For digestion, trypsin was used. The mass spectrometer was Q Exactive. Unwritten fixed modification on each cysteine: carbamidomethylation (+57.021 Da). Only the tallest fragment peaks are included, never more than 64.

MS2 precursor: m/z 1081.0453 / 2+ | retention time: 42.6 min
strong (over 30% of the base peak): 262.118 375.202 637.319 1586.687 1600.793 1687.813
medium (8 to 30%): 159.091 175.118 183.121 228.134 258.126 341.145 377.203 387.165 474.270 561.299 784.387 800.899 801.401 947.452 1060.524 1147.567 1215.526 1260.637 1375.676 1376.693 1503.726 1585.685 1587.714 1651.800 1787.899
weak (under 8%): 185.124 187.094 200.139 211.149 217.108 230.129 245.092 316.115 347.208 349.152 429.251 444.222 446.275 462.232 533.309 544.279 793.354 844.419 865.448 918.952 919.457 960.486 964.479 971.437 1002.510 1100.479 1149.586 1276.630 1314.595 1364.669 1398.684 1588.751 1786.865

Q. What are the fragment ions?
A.
* 377.203 = y3 +TEK
* 637.319 = y5 +PY
* 784.387 = y6 +F
* 947.452 = y7 +Y
* 1060.524 = y8 +I
* 1147.567 = y9 +S
* 1260.637 = y10 +L
* 1375.676 = y11 +D
* 1503.726 = y13 +GA
* 1600.793 = y14 +P
* 800.899 = y14^2+
* 1687.813 = y15 +S
* 844.419 = y15^2+
* 1786.865 = y16 +V
* 262.118 = b2 +FN
* 375.202 = b3 +I
* 474.270 = b4 +V
* 561.299 = b5 +S
* 245.092 = b2-NH3
* 544.279 = b5-NH3
* 347.208 = a3
* 446.275 = a4
* 533.309 = a5
* 200.139 = internal-NI-CO
* 228.134 = internal-NI
* 341.145 = internal-PGAD
* 801.401 = y14^2+ isotope

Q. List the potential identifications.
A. FNIVSPGADLSIYFPYTEK
Estimated confidence: 0.99
Lower-ranked matches: none close

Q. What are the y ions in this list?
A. y3, y5, y6, y7, y8, y9, y10, y11, y13, y14, y15 and y16.

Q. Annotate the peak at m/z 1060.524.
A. The signal at m/z 1060.524 is annotated y8: the last 8 residues (IYFPYTEK), charge 1+.

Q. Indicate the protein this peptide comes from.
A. Sucrose synthase (GSMUA_321550.1, A0A804KXQ0, Musa acuminata), residues 521 to 539 (shared; other genes: 4).